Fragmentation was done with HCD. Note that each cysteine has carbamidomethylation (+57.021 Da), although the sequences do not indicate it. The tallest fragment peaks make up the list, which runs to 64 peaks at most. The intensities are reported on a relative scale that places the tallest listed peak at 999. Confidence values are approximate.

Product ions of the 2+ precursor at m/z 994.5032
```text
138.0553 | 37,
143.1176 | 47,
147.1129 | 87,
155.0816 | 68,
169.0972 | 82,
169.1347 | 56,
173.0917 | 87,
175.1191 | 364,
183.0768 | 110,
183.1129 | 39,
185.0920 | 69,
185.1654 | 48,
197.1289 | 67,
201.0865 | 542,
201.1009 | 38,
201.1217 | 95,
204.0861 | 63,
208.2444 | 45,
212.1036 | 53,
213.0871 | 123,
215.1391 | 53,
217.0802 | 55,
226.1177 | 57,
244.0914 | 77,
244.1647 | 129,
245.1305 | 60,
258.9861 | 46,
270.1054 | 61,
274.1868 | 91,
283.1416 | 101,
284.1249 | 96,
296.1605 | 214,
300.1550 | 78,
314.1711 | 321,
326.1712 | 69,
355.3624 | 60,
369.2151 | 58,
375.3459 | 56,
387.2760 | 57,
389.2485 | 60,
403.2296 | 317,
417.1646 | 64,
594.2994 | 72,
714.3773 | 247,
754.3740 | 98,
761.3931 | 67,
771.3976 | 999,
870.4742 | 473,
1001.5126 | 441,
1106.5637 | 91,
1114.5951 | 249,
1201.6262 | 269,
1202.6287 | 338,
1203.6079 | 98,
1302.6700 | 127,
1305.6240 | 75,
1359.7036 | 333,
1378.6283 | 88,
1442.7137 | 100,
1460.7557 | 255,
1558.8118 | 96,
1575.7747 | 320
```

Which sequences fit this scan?
EAIVDTGTSLMVGPVDEVR 0.99

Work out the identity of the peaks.
y7 (771.3976); b2 (201.0865); y8 (870.4742); y9 (1001.5126); y1 (175.1191); y11 isotope (1202.6287); y13 (1359.7036); b3 (314.1711); y15 (1575.7747); y3 (403.2296); y11 (1201.6262); y14 (1460.7557); y10 (1114.5951); y6 (714.3773); b3-H2O (296.1605); y12 (1302.6700); b2-H2O (183.0768); y14-H2O (1442.7137); y7-NH3 (754.3740); internal SL (201.1217); y2 (274.1868); a2 (173.0917); internal GP (155.0816); internal PV (197.1289); internal LM (245.1305); internal PV-CO (169.1347); internal DT (217.0802); internal SL-H2O (183.1129)

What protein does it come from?
Cathepsin D (CTSD, P07339), residues 291 to 309.

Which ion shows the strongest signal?
You are looking at y7 at m/z 771.3976, which corresponds to the last 7 residues (GPVDEVR), charge 1+.